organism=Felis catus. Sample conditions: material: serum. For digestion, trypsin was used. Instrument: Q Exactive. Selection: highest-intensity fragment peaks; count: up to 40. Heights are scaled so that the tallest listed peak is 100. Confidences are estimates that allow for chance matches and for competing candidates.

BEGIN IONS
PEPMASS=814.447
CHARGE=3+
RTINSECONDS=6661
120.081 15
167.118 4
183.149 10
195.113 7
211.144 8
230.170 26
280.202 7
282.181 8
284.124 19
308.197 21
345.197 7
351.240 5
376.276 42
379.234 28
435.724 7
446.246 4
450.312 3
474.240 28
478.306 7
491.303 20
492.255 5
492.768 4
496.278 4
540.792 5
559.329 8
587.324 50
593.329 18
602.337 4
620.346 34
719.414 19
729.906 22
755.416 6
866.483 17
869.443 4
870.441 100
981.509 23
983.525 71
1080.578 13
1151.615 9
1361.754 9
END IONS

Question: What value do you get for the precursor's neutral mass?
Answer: A neutral mass of 2440.319 Da follows from (m/z − 1.00728) × 3.

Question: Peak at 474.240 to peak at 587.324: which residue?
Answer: The gap amounts to 113.084; the matching residue is leucine or isoleucine (L/I) at residue mass 113.084.

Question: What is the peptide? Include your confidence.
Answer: [TMT6plex]-DELPADLPPLAVDFVEDK[TMT6plex]
Confidence: 0.99

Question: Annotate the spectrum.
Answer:
120.081 → immonium F
167.118 → internal PP-CO
183.149 → internal LP-CO
195.113 → internal PP
211.144 → internal LP
230.170 → tag ion
282.181 → internal LPA
284.124 → internal PAD
308.197 → internal LPP
345.197 → b_1+
376.276 → y_1+
379.234 → internal PPLA
446.246 → a_2+
474.240 → b_2+
478.306 → internal PPLAV
491.303 → y_2+
496.278 → internal PLAVD
540.792 → y_7++
559.329 → a_3+
587.324 → b_3+
593.329 → internal PPLAVD
602.337 → y_3-H2O+
620.346 → y_3+
719.414 → y_4+
729.906 → y_11++
755.416 → b_5+
866.483 → y_5+
870.441 → b_6+
981.509 → y_6+
983.525 → b_7+
1080.578 → b_8+
1151.615 → y_8+
1361.754 → b_11+

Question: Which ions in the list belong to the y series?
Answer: y1, y2, y3, y4, y5, y6, y7, y8 and y11.